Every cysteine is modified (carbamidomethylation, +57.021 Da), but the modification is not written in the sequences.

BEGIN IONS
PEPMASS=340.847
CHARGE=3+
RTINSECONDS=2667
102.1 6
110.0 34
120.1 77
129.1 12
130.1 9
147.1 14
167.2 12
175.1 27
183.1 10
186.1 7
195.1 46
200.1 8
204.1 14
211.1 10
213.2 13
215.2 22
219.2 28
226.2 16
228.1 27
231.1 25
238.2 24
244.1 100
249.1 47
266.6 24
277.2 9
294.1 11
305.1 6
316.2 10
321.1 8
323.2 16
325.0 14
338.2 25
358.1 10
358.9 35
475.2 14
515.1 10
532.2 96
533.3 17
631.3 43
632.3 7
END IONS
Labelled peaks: y1 175.1; y2 338.2; y3 475.2; y3(2+) 238.2; y4 532.2; y4(2+) 266.6; y5 631.3; y5(2+) 316.2; y2-NH3 321.1; y4-NH3 515.1; immonium H 110.0; immonium F 120.1; y4 13C 533.3; y5 13C 632.3
What it could be:
1) LEFVGHYR: secure
Formula: C48H69N13O12 | Share of listed intensity explained: 44% | Observed mass: 1019.519 Da | Stretches of unproven order: L1-F3

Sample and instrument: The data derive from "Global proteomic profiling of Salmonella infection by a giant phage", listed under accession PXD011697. Source species: Salmonella phage SPN3US. Cells pelleted, boiled in SDS buffer, separated on 12% SDS-PAGE, each lane cut into six slices, reduced (TCEP), alkylated (iodoacetamide), trypsin digested in gel; HPLC-ESI-MS/MS on Orbitrap Fusion Lumos. Conditions of this sample: material: cells; medium: M9CA medium with glucose. The peptides result from digestion with trypsin. Note that the instrument was Orbitrap Fusion Lumos. The fragment scans are low resolution (about ±0.5 m/z).